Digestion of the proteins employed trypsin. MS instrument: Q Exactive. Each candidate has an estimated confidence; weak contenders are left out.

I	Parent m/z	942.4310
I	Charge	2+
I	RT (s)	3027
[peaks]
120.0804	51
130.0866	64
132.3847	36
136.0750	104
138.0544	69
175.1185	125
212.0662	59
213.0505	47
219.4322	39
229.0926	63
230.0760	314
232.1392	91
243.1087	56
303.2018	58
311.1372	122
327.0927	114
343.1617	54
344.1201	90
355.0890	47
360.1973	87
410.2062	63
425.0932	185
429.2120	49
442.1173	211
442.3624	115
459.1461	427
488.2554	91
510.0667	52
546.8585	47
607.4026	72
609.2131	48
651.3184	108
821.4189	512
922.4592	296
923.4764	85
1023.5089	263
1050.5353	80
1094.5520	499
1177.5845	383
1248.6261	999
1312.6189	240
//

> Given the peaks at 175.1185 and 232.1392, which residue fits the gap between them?
The spacing of 57.0207 matches glycine (G), whose residue mass is 57.0215.

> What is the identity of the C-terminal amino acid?
Arginine, symbol R.

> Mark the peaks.
y12-CH4SO = 1248.6261, y7 = 821.4189, y10 = 1094.5520, b4 = 459.1461, y11-CH4SO = 1177.5845, b2 = 230.0760, y8 = 922.4592, y9 = 1023.5089, y12 = 1312.6189, b4-NH3 = 442.1173, y1 = 175.1185, b3-NH3 = 327.0927, y5 = 651.3184, imm(Y) = 136.0750, y4 = 488.2554, y2 = 232.1392, b3 = 344.1201, y3 = 360.1973, int NN = 229.0926, b2-H2O = 212.0662, int NDI = 343.1617, b2-NH3 = 213.0505

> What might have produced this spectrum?
- DNNDIAM(ox)ATTGLYQQGR, almost certain, 99%

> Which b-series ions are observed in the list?
b2, b3 and b4.

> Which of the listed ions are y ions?
y1, y2, y3, y4, y5, y7, y8, y9, y10 and y12.